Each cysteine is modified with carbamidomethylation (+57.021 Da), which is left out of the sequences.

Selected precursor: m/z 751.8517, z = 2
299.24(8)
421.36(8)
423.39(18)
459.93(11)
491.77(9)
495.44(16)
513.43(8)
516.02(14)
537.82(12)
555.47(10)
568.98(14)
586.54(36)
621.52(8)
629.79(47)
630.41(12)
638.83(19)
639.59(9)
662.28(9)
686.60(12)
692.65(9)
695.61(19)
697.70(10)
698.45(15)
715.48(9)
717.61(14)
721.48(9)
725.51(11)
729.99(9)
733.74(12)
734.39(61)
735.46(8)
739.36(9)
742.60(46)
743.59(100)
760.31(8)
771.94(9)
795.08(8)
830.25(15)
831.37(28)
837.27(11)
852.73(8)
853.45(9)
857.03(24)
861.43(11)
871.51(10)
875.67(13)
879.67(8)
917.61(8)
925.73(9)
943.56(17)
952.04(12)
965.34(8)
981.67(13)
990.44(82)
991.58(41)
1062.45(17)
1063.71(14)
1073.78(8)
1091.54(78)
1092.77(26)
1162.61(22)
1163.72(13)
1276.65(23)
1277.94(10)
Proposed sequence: LLNATCDEYFTR (confident, 99%)
Modifications: only the fixed ones | Molecular formula: C65H99N17O22S | Error: +1.1 ppm | Intensity explained: 39% | Bonds covered: 8 of 11 | Source protein: Solute carrier family 12 member 5 (Slc12a5, Q91V14) | Organism: Mus musculus | Measured neutral mass: 1501.689 Da | Order not shown by the fragments: C6-D7, F10-R12
Annotation: y3 at 423.39; b5-18 at 495.44; b5 at 513.43; y4 at 586.54; y10^2 at 638.83; y11^2 at 695.61; y5-17 at 698.45; y5 at 715.48; p-18^2 at 742.60; b8 at 917.61; y7 at 990.44; y7 M+1 at 991.58; y8-18 at 1073.78; y8 at 1091.54; y9 at 1162.61; y9 M+1 at 1163.72; y10 at 1276.65

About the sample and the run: Species of origin: Mus musculus. For these measurements the instrument was LTQ Orbitrap Velos. Fragment m/z values are accurate only to about 0.5.